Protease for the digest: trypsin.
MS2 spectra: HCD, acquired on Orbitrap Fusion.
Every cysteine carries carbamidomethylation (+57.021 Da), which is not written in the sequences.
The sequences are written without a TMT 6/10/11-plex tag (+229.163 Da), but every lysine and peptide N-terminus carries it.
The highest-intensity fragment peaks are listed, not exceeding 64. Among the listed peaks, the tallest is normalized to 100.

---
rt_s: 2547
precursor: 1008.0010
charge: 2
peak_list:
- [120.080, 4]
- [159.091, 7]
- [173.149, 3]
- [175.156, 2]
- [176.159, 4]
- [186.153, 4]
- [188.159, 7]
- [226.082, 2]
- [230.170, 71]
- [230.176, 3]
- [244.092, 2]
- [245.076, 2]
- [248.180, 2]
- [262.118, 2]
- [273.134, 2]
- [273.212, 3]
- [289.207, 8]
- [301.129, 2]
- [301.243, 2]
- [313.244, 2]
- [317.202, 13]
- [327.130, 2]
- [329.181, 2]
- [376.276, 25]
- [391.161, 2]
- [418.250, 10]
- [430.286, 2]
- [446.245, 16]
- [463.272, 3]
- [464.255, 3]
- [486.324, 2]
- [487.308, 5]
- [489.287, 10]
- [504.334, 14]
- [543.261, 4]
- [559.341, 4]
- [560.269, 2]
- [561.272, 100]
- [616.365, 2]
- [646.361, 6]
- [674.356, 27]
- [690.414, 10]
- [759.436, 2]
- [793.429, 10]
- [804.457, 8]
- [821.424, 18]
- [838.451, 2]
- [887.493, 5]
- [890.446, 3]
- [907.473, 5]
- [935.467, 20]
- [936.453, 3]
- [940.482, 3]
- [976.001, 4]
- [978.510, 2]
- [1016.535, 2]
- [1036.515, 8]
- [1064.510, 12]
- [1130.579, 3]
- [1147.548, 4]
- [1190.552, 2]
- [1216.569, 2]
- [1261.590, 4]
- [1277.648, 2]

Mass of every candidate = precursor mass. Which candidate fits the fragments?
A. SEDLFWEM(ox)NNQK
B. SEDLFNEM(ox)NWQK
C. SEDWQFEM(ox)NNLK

The answer is B.

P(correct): 99%
Ion assignments: 120.080 (imm F), 159.091 (imm W), 226.082 (NE-H2O internal), 230.170 (tag ion), 244.092 (NE internal), 245.076 (ED internal), 262.118 (FN internal), 273.134 (NW-CO internal), 289.207 (a1), 301.129 (NW internal), 317.202 (b1), 376.276 (y1), 391.161 (FNE internal), 418.250 (a2), 446.245 (b2), 486.324 (y2-H2O), 487.308 (y2-NH3), 504.334 (y2), 543.261 (b3-H2O), 561.272 (b3), 646.361 (a4), 674.356 (b4), 690.414 (y3), 793.429 (a5), 804.457 (y4), 821.424 (b5), 887.493 (y5-CH4SO), 907.473 (a6), 935.467 (b6), 976.001 (precursor-CH4SO++), 1016.535 (y6-CH4SO), 1036.515 (a7), 1064.510 (b7), 1130.579 (y7-CH4SO), 1147.548 (b8-CH4SO), 1261.590 (b9-CH4SO), 1277.648 (y8-CH4SO)